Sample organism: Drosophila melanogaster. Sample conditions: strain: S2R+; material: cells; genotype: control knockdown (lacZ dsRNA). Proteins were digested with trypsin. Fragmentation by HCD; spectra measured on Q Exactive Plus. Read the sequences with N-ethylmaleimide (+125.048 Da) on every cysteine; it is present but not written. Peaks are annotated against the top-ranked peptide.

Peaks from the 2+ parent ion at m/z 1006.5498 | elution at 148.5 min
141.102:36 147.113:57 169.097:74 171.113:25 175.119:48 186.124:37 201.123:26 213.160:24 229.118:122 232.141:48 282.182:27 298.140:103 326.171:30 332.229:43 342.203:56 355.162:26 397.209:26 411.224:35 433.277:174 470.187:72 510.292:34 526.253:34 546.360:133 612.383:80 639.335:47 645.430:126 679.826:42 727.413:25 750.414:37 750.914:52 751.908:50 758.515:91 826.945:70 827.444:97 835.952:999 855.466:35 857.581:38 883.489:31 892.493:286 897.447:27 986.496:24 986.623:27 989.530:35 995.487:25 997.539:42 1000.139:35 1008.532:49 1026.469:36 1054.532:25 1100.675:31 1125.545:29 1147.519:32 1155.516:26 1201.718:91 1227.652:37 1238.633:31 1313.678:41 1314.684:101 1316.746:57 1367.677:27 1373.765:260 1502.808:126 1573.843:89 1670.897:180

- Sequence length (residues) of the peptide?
  The peptide has 19 residues.

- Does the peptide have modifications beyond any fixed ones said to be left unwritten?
  Nope.

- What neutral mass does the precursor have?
  2011.085 Da. Working: subtract the proton mass 1.00728 from the m/z, then multiply by 2.

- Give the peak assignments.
  PA-CO internal 141.102; y1 147.113; PA internal 169.097; GK internal 186.124; a2 201.123; VI internal 213.160; b2 229.118; LPA internal 282.182; PAE internal 298.140; DLP internal 326.171; y3 332.229; b3 342.203; PAEG internal 355.162; DLPA internal 397.209; LPAE internal 411.224; y4 433.277; PAEGD internal 470.187; b5 510.292; y5 546.360; b6 639.335; y6 645.430; y14++ 751.908; y7 758.515; y16-H2O++ 826.945; y16-NH3++ 827.444; y16++ 835.952; y8 857.581; y17-H2O++ 883.489; y17++ 892.493; y9 986.623; parent-H2O++ 997.539; b10 1026.469; y10 1100.675; b11 1155.516; y11 1201.718; y12 1316.746; b13 1367.677; y13 1373.765; y14 1502.808; y15 1573.843; y16 1670.897

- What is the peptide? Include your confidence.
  {"IDLPAEGDTNEVIVITGKK": "99%"}

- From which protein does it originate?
  Drosophila dodeca-satellite protein 1 (Dp1, Q9U982), residues 630 to 648.

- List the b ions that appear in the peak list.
  b2, b3, b5, b6, b10, b11 and b13.